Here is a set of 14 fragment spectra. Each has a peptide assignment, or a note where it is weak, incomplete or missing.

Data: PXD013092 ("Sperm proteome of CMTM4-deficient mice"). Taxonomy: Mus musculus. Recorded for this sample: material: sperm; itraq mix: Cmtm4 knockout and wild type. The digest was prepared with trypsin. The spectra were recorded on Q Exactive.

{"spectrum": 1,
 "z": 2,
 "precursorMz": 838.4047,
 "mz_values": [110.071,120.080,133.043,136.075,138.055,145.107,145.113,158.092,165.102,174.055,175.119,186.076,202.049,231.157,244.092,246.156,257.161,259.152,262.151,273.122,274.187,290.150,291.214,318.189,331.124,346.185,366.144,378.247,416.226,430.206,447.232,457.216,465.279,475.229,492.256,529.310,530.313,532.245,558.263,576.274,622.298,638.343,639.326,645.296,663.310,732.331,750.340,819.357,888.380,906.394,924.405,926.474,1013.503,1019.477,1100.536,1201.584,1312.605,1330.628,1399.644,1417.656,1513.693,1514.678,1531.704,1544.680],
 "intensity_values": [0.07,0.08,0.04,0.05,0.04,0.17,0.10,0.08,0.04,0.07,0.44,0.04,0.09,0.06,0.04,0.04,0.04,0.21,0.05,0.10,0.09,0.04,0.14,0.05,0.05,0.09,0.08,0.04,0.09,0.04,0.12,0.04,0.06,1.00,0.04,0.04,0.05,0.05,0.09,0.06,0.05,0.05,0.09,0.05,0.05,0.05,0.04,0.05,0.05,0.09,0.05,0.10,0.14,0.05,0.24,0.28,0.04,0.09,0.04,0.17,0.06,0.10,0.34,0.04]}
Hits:
* [iTRAQ4plex]-NSETSSSSLFW[Dioxidation]VR [0.90]
Interpreted peaks: 120.080 -> Imm-F | 158.092 -> y1-NH3 | 175.119 -> y1 | 231.157 -> a1 | 257.161 -> y2-NH3 | 259.152 -> b1 | 274.187 -> y2 | 318.189 -> a2 | 346.185 -> b2 | 366.144 -> internal-FW[Dioxidation] | 447.232 -> a3 | 457.216 -> b3-H2O | 475.229 -> b3 | 492.256 -> y3 | 558.263 -> b4-H2O | 576.274 -> b4 | 622.298 -> y4-NH3 | 639.326 -> y4 | 645.296 -> b5-H2O | 663.310 -> b5 | 732.331 -> b6-H2O | 750.340 -> b6 | 819.357 -> b7-H2O | 906.394 -> b8-H2O | 924.405 -> b8 | 926.474 -> y7 | 1013.503 -> y8 | 1019.477 -> b9-H2O | 1100.536 -> y9 | 1201.584 -> y10 | 1312.605 -> y11-H2O | 1330.628 -> y11 | 1399.644 -> y12-H2O | 1417.656 -> y12

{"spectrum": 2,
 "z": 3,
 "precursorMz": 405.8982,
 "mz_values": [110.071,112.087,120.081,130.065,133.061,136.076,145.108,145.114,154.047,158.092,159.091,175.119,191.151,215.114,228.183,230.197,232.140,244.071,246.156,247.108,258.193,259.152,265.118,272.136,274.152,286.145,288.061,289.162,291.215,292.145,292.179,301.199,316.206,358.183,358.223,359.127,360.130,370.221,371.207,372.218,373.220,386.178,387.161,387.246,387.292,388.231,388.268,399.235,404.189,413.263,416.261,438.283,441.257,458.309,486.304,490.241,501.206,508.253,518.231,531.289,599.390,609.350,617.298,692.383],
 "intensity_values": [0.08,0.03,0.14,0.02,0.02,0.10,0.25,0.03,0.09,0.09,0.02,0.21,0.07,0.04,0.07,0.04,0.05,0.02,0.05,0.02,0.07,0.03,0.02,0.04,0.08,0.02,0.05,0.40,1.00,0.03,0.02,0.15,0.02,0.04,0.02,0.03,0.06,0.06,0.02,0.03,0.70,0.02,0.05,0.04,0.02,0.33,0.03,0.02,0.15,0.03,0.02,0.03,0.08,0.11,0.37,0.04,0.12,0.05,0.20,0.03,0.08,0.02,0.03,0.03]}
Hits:
* [iTRAQ4plex]-IDILVNN[Deamidated]GGR [0.99]
Interpreted peaks: 112.087 -> Imm-R-NH3 | 145.108 -> intact tag | 158.092 -> y1-NH3 | 175.119 -> y1 | 215.114 -> y2-NH3 | 230.197 -> a1 | 232.140 -> y2 | 258.193 -> b1 | 272.136 -> y3-NH3 | 289.162 -> y3 | 373.220 -> b2 | 386.178 -> y4-H2O | 387.161 -> y4-NH3 | 404.189 -> y4 | 458.309 -> a3 | 486.304 -> b3 | 501.206 -> y5-NH3 | 518.231 -> y5 | 599.390 -> b4 | 617.298 -> y6

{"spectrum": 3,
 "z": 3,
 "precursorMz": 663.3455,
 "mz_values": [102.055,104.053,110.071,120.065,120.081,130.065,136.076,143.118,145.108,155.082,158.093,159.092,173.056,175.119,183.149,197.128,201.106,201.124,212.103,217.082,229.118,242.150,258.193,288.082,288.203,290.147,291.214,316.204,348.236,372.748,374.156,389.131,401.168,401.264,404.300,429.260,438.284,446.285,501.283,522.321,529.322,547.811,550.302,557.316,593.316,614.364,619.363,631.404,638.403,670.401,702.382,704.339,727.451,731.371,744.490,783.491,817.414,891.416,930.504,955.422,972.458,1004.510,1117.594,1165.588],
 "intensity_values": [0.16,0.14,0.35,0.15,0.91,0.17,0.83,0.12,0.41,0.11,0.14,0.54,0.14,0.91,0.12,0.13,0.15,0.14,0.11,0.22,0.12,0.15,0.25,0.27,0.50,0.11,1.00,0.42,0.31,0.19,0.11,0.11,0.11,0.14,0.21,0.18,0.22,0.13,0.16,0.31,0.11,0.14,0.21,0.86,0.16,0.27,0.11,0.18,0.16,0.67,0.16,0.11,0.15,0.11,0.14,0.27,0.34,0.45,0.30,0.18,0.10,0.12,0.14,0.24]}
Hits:
* [iTRAQ4plex]-GNLQLLQNC[Carbamidomethyl]LAVLN[Deamidated]GDT [0.60]
* other [0.40]
Interpreted peaks: 102.055 -> y1-H2O | 120.065 -> y1 | 145.108 -> intact tag | 217.082 -> y2-H2O | 389.131 -> y4-H2O | 401.264 -> a3 | 429.260 -> b3 | 529.322 -> a4 | 557.316 -> b4 | 670.401 -> b5 | 783.491 -> b6

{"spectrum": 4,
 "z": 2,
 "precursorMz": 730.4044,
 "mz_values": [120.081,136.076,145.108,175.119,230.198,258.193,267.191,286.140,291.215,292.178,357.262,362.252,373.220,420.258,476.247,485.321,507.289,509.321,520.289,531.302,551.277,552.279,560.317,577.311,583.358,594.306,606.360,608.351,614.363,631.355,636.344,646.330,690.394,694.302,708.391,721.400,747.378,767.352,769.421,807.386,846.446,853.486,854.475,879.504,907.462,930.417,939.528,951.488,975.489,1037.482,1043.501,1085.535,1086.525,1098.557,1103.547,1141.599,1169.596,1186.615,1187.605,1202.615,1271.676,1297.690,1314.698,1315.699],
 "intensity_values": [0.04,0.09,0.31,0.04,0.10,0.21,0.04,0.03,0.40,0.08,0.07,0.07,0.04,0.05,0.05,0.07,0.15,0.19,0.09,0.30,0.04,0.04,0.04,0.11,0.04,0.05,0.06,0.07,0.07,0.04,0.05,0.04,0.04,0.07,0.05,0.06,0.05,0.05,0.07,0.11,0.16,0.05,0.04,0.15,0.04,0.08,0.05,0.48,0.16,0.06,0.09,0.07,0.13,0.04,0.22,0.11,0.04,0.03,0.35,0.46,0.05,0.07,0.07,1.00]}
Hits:
* [iTRAQ4plex]-LVQEVTDFAK[iTRAQ4plex] with a sodium ion in place of a proton (+21.982 Da); the site is not settled [0.90]
Interpreted peaks: 120.081 -> Imm-F | 145.108 -> intact tag | 230.198 -> a1 | 258.193 -> b1 | 291.215 -> y1 | 357.262 -> b2 | 362.252 -> y2 | 485.321 -> b3 | 509.321 -> y3 | 552.279 -> y8(2+) | 614.363 -> b4 | 646.330 -> y4 | 721.400 -> prec-H2O(2+) | 747.378 -> y5 | 846.446 -> y6 | 951.488 -> b7 | 975.489 -> y7 | 1085.535 -> y8-H2O | 1086.525 -> y8-NH3 | 1098.557 -> b8 | 1103.547 -> y8 | 1141.599 -> a9 | 1169.596 -> b9 | 1202.615 -> y9

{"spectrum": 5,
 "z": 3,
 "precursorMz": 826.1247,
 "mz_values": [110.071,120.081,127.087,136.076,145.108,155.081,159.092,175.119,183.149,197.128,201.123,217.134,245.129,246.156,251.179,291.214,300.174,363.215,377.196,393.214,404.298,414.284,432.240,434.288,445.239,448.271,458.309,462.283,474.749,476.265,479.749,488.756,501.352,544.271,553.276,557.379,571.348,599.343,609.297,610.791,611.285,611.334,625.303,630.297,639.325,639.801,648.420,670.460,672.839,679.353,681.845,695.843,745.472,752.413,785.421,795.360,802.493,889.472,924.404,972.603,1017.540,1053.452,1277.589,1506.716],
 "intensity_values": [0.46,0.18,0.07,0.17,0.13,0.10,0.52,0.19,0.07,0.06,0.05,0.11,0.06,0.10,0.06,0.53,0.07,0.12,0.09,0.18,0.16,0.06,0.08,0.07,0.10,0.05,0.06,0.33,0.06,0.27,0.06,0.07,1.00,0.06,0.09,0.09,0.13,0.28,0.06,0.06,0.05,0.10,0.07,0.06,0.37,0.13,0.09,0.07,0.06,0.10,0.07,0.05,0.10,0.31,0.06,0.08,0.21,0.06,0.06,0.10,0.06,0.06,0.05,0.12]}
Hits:
* [iTRAQ4plex]-MTVYLHSEN[Deamidated]GILGLGPFPLK[iTRAQ4plex] as its M+1 isotope [0.90]
Interpreted peaks: 110.071 -> Imm-H | 120.081 -> Imm-F | 127.087 -> internal-GP-CO | 136.076 -> Imm-Y | 145.108 -> intact tag | 155.081 -> internal-GP | 201.123 -> internal-TV | 217.134 -> internal-PF-CO | 245.129 -> internal-PF | 251.179 -> y3(2+) | 291.214 -> y1 | 377.196 -> b2 | 404.298 -> y2 | 445.239 -> b6(2+) | 448.271 -> a3 | 476.265 -> b3 | 479.749 -> b7-H2O(2+) | 488.756 -> b7(2+) | 501.352 -> y3 | 544.271 -> b8-H2O(2+) | 553.276 -> b8(2+) | 610.791 -> b9(2+) | 611.334 -> a4 | 630.297 -> b10-H2O(2+) | 639.325 -> b4 | 648.420 -> y4 | 695.843 -> b11(2+) | 745.472 -> y5 | 752.413 -> b5 | 802.493 -> y6 | 889.472 -> b6 | 972.603 -> y8 | 1277.589 -> b10

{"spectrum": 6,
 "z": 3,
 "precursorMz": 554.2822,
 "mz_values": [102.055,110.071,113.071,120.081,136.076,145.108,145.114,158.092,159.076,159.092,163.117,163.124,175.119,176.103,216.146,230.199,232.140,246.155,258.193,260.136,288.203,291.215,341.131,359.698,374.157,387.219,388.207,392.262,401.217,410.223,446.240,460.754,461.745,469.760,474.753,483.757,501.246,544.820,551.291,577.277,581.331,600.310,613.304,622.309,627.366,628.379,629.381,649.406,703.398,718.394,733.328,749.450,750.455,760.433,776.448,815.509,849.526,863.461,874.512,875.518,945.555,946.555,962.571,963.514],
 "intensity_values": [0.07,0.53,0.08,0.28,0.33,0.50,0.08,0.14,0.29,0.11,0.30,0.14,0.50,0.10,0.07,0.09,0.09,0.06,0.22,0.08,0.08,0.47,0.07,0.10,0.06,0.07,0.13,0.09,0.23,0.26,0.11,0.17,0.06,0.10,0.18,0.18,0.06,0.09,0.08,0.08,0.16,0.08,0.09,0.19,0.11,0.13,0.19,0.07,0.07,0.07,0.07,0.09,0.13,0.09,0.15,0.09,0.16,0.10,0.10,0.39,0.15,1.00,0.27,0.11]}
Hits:
* [iTRAQ4plex]-DSVMQQNLVYYR as its M+1 isotope [0.70]
* other [0.30]
Interpreted peaks: 136.076 -> Imm-Y | 145.108 -> intact tag | 158.092 -> y1-NH3 | 175.119 -> y1 | 232.140 -> a1 | 260.136 -> b1 | 446.240 -> b3 | 501.246 -> y3 | 577.277 -> b4 | 600.310 -> y4

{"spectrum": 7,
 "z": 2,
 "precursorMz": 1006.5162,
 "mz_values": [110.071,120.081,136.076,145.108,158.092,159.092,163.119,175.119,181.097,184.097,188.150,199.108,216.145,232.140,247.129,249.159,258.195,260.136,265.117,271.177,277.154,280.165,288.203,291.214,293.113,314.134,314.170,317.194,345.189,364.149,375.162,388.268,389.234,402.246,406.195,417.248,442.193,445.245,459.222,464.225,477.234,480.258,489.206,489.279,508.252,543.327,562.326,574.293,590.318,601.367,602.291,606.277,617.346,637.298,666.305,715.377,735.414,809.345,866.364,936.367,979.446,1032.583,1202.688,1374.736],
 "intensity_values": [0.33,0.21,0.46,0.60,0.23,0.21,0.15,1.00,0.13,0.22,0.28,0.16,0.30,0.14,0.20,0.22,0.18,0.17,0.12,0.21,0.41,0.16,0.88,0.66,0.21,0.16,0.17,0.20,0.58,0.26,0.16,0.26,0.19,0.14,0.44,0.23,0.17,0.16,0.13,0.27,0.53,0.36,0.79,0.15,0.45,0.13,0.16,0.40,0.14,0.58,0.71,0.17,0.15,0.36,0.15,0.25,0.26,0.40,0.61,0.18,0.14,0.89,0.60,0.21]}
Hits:
* [iTRAQ4plex]-AEYEGDGIPTVFVSVAGR as its M+1 isotope [0.99]
Interpreted peaks: 120.081 -> Imm-F | 136.076 -> Imm-Y | 145.108 -> intact tag | 158.092 -> y1-NH3 | 175.119 -> y1 | 188.150 -> a1 | 216.145 -> b1 | 232.140 -> y2 | 317.194 -> a2 | 345.189 -> b2 | 402.246 -> y4 | 445.245 -> internal-PTVF | 480.258 -> a3 | 489.279 -> y5 | 508.252 -> b3 | 637.298 -> b4 | 735.414 -> y7 | 809.345 -> b6 | 866.364 -> b7 | 979.446 -> b8 | 1032.583 -> y10 | 1202.688 -> y12 | 1374.736 -> y14

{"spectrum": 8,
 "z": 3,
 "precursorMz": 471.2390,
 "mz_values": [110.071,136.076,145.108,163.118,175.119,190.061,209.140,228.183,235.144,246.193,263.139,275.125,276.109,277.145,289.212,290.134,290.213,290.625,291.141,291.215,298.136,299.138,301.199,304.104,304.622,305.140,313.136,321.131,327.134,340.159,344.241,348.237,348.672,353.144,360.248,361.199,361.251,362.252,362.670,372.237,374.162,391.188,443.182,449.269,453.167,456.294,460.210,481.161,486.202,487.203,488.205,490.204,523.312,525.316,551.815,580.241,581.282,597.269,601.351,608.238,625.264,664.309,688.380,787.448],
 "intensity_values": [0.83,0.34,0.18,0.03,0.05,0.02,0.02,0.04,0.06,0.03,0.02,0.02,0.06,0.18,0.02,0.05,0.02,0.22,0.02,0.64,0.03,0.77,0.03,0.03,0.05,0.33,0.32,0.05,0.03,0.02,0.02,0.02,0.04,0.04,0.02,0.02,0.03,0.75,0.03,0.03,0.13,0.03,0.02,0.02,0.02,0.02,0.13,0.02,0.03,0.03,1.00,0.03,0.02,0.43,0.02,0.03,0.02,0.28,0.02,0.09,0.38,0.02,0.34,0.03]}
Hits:
* [iTRAQ4plex]-C[Carbamidomethyl]S[Dehydrated]NHVYYAK[iTRAQ4plex] [0.90]
Interpreted peaks: 110.071 -> Imm-H | 136.076 -> Imm-Y | 145.108 -> intact tag | 235.144 -> internal-VY-CO | 263.139 -> internal-VY | 277.145 -> a1 | 291.215 -> y1 | 299.138 -> internal-YY-CO | 304.622 -> b4-NH3(2+) | 305.140 -> b1 | 313.136 -> b4(2+) | 321.131 -> internal-S[Dehydrated]NH | 327.134 -> internal-YY | 344.241 -> y2-H2O | 362.252 -> y2 | 362.670 -> b5(2+) | 374.162 -> b2 | 460.210 -> a3 | 488.205 -> b3 | 525.316 -> y3 | 597.269 -> a4 | 608.238 -> b4-NH3 | 625.264 -> b4 | 688.380 -> y4 | 787.448 -> y5

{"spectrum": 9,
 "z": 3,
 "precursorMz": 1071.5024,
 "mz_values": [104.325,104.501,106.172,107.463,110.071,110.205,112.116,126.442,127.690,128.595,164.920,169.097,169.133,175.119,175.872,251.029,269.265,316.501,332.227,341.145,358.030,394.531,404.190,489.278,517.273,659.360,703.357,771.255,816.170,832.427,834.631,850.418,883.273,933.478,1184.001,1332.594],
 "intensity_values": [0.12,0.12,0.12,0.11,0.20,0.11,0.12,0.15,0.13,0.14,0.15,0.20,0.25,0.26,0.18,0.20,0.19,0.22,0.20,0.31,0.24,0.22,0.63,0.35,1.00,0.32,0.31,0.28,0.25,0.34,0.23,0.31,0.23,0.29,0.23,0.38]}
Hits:
* [iTRAQ4plex]-DSGLWFPVDP[Oxidation]GADASLC[Carbamidomethyl]GMAATGASGTNAVR as its M+1 isotope [0.35]
* [iTRAQ4plex]-DSGLWFPVDPGADASLC[Carbamidomethyl]GM[Oxidation]AATGASGTNAVR as its M+1 isotope [0.20]
* other [0.45]
Interpreted peaks (first sequence): 175.119 -> y1 | 404.190 -> b3 | 489.278 -> a4 | 517.273 -> b4 | 703.357 -> b5 | 832.427 -> y9 | 850.418 -> b6 | 933.478 -> y10

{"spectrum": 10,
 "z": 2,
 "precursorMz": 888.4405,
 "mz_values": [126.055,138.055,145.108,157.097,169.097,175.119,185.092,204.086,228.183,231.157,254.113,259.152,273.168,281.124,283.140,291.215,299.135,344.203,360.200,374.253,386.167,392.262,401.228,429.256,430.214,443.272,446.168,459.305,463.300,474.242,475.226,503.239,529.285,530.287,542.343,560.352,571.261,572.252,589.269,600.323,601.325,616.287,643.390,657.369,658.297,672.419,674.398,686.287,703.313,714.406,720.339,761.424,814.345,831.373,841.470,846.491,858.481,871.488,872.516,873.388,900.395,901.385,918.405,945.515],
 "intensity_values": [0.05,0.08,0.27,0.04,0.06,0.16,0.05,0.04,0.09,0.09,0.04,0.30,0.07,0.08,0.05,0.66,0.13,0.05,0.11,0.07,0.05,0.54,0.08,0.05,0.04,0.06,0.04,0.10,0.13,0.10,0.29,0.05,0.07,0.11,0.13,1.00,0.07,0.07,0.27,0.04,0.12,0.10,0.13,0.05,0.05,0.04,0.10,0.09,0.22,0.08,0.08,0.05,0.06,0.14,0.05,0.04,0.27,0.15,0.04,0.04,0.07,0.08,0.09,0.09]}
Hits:
* [iTRAQ4plex]-NTN[Deamidated]NNQSPSNPATK[iTRAQ4plex] [0.70]
* [iTRAQ4plex]-NTNN[Deamidated]NQSPSNPATK[iTRAQ4plex] [0.25]
Interpreted peaks (first sequence): 145.108 -> intact tag | 157.097 -> internal-SP-CO | 169.097 -> internal-PA | 185.092 -> internal-SP | 231.157 -> a1 | 259.152 -> b1 | 281.124 -> internal-PSN-H2O | 283.140 -> internal-NPA | 291.215 -> y1 | 299.135 -> internal-PSN | 360.200 -> b2 | 374.253 -> y2-H2O | 386.167 -> internal-SPSN | 392.262 -> y2 | 463.300 -> y3 | 475.226 -> b3 | 542.343 -> y4-H2O | 560.352 -> y4 | 571.261 -> b4-H2O | 589.269 -> b4 | 657.369 -> y5-NH3 | 674.398 -> y5 | 686.287 -> b5-NH3 | 703.313 -> b5 | 761.424 -> y6 | 814.345 -> b6-NH3 | 831.373 -> b6 | 858.481 -> y7 | 900.395 -> b7-H2O | 901.385 -> b7-NH3 | 918.405 -> b7 | 945.515 -> y8

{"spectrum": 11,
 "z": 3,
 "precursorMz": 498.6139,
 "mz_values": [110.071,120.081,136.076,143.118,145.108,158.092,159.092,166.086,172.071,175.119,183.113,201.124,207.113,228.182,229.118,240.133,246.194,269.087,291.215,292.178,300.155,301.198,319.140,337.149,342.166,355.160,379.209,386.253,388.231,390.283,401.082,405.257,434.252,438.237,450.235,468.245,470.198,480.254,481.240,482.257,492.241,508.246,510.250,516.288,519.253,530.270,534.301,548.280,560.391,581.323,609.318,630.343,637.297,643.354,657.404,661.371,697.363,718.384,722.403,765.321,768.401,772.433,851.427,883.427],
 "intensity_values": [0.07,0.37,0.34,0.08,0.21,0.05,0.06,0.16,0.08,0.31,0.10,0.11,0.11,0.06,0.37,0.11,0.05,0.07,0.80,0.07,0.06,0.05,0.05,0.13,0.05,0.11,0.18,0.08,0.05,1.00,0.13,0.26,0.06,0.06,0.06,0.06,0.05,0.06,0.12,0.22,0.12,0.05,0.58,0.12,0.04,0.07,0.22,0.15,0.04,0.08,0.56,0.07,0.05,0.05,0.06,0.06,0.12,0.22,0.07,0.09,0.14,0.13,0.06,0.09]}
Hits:
* [iTRAQ4plex]-FSMVIDN[Ammonia-loss]GIVK[iTRAQ4plex] [0.75]
* other [0.25]
Interpreted peaks: 120.081 -> Imm-F | 145.108 -> intact tag | 201.124 -> internal-ID-CO | 229.118 -> internal-ID | 291.215 -> y1 | 292.178 -> b1 | 379.209 -> b2 | 390.283 -> y2 | 434.252 -> y7-H2O(2+) | 482.257 -> a3 | 492.241 -> b3-H2O | 510.250 -> b3 | 560.391 -> y4 | 581.323 -> a4 | 609.318 -> b4 | 657.404 -> y5 | 722.403 -> b5 | 772.433 -> y6

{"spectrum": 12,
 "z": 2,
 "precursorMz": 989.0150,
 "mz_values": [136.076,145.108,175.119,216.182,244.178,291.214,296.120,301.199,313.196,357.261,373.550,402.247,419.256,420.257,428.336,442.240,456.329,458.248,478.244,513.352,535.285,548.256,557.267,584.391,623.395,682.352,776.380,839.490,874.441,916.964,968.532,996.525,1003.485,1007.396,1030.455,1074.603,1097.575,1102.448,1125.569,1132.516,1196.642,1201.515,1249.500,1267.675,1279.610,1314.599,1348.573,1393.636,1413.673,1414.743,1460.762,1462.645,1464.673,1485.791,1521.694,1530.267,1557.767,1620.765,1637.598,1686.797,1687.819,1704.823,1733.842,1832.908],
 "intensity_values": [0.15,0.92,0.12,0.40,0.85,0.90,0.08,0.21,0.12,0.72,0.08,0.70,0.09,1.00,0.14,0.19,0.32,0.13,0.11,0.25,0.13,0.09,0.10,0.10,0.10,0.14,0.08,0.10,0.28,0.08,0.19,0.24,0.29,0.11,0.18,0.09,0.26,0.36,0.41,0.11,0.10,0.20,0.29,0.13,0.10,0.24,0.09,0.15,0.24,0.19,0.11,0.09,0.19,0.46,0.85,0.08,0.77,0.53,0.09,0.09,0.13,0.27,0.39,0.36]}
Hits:
* [iTRAQ4plex]-VLVGANFEEVAFDEK[iTRAQ4plex] and a sodium ion in place of a proton (+21.982 Da), position not fixed by the fragments [0.90]
Interpreted peaks: 145.108 -> intact tag | 216.182 -> a1 | 244.178 -> b1 | 291.214 -> y1 | 357.261 -> b2 | 402.247 -> y2-H2O | 420.257 -> y2 | 428.336 -> a3 | 456.329 -> b3 | 513.352 -> b4 | 535.285 -> y3 | 584.391 -> b5 | 682.352 -> y4 | 1003.485 -> y7 | 1097.575 -> a9 | 1125.569 -> b9 | 1132.516 -> y8 | 1393.636 -> y10 | 1464.673 -> y11 | 1521.694 -> y12 | 1557.767 -> b13 | 1620.765 -> y13 | 1686.797 -> b14 | 1733.842 -> y14

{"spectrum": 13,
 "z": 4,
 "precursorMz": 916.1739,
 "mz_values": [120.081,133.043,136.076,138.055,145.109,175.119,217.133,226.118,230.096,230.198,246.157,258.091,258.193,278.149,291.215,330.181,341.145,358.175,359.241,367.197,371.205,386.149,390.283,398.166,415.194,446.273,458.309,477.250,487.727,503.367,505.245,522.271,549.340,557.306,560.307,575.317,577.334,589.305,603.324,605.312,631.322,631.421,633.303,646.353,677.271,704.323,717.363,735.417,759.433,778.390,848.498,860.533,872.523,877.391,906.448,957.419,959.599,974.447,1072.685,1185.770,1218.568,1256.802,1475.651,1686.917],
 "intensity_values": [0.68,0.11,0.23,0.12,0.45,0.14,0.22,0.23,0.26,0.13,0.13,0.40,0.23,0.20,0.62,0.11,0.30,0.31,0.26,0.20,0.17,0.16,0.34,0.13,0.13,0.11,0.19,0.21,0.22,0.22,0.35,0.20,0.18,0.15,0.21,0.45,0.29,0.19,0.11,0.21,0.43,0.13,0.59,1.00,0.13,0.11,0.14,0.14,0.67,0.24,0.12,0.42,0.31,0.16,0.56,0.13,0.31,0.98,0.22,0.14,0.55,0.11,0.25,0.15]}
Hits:
* [iTRAQ4plex]-EPPYFQPPTAPLPQN[Deamidated]GC[Carbamidomethyl]FPC[Carbamidomethyl]PFPC[Carbamidomethyl]QAQQSR [0.85]
* other [0.15]
Interpreted peaks: 120.081 -> Imm-F | 133.043 -> Imm-C(cam) | 136.076 -> Imm-Y | 145.109 -> intact tag | 175.119 -> y1 | 246.157 -> a1 | 341.145 -> internal-PQN[Deamidated] | 358.175 -> internal-PPY | 367.197 -> internal-PPTA | 371.205 -> b2 | 386.149 -> internal-PC[Carbamidomethyl]Q | 398.166 -> internal-PQN[Deamidated]G | 415.194 -> internal-AQQS | 487.727 -> y8(2+) | 505.245 -> internal-PPYF | 577.334 -> internal-PPTAPL | 589.305 -> y5 | 603.324 -> a4 | 631.322 -> b4 | 633.303 -> internal-PPYFQ | 717.363 -> y6 | 778.390 -> b5 | 877.391 -> y7 | 906.448 -> b6 | 957.419 -> y8-NH3 | 974.447 -> y8 | 1218.568 -> y10 | 1475.651 -> y12

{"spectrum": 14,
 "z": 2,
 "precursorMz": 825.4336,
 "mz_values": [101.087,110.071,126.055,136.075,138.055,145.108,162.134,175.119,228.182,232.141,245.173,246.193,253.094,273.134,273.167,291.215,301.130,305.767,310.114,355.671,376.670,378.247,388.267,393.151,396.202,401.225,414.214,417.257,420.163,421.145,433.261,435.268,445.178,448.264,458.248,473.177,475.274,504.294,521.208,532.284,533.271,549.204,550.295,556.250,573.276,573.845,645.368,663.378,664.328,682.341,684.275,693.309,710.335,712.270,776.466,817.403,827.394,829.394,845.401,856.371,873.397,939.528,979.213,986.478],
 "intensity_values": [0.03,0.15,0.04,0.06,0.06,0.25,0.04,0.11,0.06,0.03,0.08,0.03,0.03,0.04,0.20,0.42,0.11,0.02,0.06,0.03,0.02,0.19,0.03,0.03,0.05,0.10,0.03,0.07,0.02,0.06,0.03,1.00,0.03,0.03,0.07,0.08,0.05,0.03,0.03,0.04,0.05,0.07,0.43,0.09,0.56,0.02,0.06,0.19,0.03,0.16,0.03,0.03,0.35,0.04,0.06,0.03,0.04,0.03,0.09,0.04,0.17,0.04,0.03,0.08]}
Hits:
* [iTRAQ4plex]-QQGDHYILN[Deamidated]GSK[iTRAQ4plex] as its M+1 isotope [0.90]
Interpreted peaks: 110.071 -> Imm-H | 136.075 -> Imm-Y | 145.108 -> intact tag | 245.173 -> a1 | 253.094 -> internal-DH | 273.134 -> internal-HY-CO | 273.167 -> b1 | 291.215 -> y1 | 301.130 -> internal-HY | 310.114 -> internal-GDH | 378.247 -> y2 | 401.225 -> b2 | 414.214 -> internal-HYI | 417.257 -> y3-H2O | 435.268 -> y3 | 458.248 -> b3 | 473.177 -> internal-GDHY | 532.284 -> y4-H2O | 533.271 -> y4-NH3 | 550.295 -> y4 | 556.250 -> b4-NH3 | 573.276 -> b4 | 645.368 -> y5-H2O | 663.378 -> y5 | 682.341 -> a5 | 693.309 -> b5-NH3 | 710.335 -> b5 | 776.466 -> y6 | 845.401 -> a6 | 856.371 -> b6-NH3 | 873.397 -> b6 | 939.528 -> y7 | 986.478 -> b7